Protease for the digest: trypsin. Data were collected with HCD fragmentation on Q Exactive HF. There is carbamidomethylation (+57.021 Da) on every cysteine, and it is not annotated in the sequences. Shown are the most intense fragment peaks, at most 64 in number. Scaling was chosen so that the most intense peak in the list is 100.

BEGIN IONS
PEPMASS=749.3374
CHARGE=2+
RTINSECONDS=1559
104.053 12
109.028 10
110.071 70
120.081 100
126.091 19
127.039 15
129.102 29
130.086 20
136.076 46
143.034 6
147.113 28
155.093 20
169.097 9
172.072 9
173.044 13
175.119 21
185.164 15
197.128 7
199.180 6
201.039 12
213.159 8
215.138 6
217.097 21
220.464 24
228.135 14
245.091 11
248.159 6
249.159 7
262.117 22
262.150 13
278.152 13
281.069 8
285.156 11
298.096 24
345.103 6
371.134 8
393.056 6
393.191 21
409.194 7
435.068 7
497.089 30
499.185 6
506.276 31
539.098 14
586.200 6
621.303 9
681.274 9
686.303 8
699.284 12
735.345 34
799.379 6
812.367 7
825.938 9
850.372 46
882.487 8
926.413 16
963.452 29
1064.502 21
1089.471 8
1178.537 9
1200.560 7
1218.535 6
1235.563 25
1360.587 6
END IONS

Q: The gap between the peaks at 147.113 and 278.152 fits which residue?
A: Measured gap 131.039 versus residue mass 131.040: a match to methionine (M).

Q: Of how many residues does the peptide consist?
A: Residue count: 12.

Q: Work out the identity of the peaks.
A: 110.071 imm(H) | 136.076 imm(Y) | 129.102 y1-H2O | 147.113 y1 | 298.096 b2 | 130.086 y1-NH3 | 926.413 b8 | 278.152 y2 | 699.284 b6 | 104.053 imm(M) | 681.274 b6-H2O | 686.303 y5 | 1089.471 b9 | 812.367 b7 | 409.194 y3 | 1200.560 y10 | 1360.587 y11 | 799.379 y6 | 586.200 b5

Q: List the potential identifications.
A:
1. HCSNSIINYMMK	99%

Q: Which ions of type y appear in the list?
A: y1, y2, y3, y5, y6, y10 and y11.

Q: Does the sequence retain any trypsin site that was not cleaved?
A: No missed cleavages.

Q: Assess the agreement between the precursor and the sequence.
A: Theory gives m/z 749.3360; the error is then +1.9 ppm.